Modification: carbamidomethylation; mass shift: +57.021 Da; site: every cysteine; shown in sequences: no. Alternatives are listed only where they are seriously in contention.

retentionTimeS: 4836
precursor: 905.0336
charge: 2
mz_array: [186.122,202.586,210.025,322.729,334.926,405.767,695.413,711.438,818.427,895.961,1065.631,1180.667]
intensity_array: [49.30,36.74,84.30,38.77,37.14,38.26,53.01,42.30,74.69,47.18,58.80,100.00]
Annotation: 695.413 (y6); 1065.631 (y10); 1180.667 (y11 +D)
Interpretation: LGKTTKDLGSIPIVNPR (about even, 60%)

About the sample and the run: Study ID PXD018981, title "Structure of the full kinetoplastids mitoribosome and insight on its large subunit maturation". Species in the dataset: Leishmania tarentolae and Trypanosoma cruzi cruzi. Peptides were generated by digestion with trypsin. The peptides were measured on Q Exactive.